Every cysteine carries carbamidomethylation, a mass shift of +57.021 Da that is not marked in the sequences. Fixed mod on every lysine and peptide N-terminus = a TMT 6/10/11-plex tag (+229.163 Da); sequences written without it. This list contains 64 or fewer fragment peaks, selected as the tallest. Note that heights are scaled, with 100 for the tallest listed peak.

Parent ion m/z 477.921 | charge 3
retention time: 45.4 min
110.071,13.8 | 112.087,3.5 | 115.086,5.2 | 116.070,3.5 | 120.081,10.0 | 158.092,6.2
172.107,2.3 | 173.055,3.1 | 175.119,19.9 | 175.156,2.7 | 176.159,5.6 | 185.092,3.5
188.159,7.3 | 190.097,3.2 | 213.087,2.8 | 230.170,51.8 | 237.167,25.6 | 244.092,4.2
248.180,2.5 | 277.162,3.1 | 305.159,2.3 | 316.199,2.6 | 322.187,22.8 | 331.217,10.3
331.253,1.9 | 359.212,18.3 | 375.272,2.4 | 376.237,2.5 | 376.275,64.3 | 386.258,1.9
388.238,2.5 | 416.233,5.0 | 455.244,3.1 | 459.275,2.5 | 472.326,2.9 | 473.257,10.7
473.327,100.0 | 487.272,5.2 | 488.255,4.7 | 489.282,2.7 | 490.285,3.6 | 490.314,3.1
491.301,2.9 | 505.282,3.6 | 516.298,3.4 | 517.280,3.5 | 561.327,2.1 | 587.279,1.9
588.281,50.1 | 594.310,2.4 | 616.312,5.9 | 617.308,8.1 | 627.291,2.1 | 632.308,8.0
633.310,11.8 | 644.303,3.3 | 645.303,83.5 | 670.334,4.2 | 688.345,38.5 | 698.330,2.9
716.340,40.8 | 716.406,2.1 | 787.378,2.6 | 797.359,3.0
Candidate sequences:
#1 EGGDGAAGDPK 99%
Mods: only the fixed ones
Calculated mass: 1430.7407 Da
Bonds covered: 9 of 10
Protein match: 28 kDa heat- and acid-stable phosphoprotein (PDAP1, Q13442)
Taxon: Homo sapiens
Marked peaks: 173.055 GD internal | 185.092 DP-CO internal | 213.087 DP internal | 230.170 cleaved tag | 237.167 y2^2 | 244.092 DGA internal | 331.217 a1 | 359.212 b1 | 376.275 y1 | 388.238 a2 | 416.233 b2 | 455.244 b3-H2O | 473.257 b3 | 473.327 y2 | 588.281 b4 | 617.308 a5 | 627.291 b5-H2O | 645.303 b5 | 688.345 a6 | 698.330 b6-H2O | 716.340 b6 | 716.406 y5 | 787.378 b7

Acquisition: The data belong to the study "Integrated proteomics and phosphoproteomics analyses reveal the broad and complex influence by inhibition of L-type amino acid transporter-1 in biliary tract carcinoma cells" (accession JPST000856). The sample was prepared from Homo sapiens. Recorded for this sample: strain: KKU-213; material: biliary tract cancer cells; extract: whole proteome. The protein sample was treated with trypsin for digestion. These spectra were measured on Q Exactive.